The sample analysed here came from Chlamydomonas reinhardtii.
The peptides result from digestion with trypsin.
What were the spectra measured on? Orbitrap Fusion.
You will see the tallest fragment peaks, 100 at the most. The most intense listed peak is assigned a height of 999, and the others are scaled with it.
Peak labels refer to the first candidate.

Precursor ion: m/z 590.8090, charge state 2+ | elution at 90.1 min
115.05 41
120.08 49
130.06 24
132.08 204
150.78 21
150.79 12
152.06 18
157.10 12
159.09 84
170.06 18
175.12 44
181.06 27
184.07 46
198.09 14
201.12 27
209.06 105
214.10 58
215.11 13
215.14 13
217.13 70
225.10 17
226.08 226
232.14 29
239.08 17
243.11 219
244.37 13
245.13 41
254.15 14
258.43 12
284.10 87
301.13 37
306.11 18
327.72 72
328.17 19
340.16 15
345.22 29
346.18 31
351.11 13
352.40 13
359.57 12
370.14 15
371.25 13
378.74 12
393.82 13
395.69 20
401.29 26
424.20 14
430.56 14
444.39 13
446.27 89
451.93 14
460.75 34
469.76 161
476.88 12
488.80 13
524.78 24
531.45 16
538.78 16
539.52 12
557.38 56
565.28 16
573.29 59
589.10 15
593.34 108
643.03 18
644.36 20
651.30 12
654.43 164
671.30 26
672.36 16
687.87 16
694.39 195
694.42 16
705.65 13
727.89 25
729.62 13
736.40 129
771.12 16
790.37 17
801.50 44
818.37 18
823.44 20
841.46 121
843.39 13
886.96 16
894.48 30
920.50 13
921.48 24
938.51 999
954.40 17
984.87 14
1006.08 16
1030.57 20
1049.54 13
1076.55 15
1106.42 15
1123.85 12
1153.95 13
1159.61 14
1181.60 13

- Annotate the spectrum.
  immonium F (120.08); y1 (175.12); a2 (215.11); internal-TL (215.14); internal-PF-CO (217.13); b2-H2O (225.10); b2-NH3 (226.08); y2 (232.14); b2 (243.11); internal-PF (245.13); internal-PFT-H2O (328.17); b3 (340.16); y3 (345.22); internal-PFT (346.18); y4 (446.27); y8-H2O^2+ (460.75); y8^2+ (469.76); y9-H2O^2+ (524.78); y5 (593.34); y6 (694.39); y7-H2O (823.44); y7 (841.46); y8-H2O (920.50); y8-NH3 (921.48); y8 (938.51); y9-NH3 (1049.54)

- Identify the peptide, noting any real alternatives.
    NQPFTFTLGR: 99%

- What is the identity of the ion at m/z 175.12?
  The ion at m/z 175.12 is y1, corresponding to the last residue (R), charge 1+.

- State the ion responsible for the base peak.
  That peak, m/z 938.51, is y8: the last 8 residues (PFTFTLGR), charge 1+.

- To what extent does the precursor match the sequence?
  Compared with the calculated m/z (590.8091), the error amounts to -0.2 ppm.

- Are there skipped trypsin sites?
  None.